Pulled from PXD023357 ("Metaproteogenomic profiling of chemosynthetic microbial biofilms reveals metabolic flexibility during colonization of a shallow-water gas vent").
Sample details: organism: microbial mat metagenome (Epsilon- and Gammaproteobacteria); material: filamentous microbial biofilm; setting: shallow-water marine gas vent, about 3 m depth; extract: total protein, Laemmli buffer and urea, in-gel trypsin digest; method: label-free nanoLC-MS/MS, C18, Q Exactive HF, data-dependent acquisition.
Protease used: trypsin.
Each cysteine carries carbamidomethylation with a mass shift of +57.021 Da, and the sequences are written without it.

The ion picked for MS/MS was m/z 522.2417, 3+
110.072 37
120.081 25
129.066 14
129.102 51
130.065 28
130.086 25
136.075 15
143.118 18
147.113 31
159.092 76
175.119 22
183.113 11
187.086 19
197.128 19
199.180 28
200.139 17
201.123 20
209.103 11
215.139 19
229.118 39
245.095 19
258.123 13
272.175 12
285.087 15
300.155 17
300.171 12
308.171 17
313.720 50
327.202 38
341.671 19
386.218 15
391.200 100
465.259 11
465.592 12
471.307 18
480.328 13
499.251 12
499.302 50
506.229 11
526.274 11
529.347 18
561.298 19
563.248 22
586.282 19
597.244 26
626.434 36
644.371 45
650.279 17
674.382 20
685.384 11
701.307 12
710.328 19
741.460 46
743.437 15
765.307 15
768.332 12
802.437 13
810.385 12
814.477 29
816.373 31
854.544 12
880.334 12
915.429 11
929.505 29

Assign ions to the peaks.
147.113 y1 +K; 391.200 y3 +PM[Oxidation]; 506.229 y4 +D; 563.248 y5 +G; 650.279 y6 +S; 765.307 y7 +D; 880.334 y8 +D; 200.139 b2 +KA; 386.218 b3 +W; 499.302 b4 +I; 685.384 b5 +W; 915.429 b7 +DD; 129.102 y1-H2O; 130.086 y1-NH3; 327.202 y3-CH4SO; 499.251 y5-CH4SO; 586.282 y6-CH4SO; 701.307 y7-CH4SO; 183.113 b2-NH3; 471.307 a4; 159.092 imm. W

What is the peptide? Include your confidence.
KAWIWDDSGDPM[Oxidation]K
Estimated probability: 99%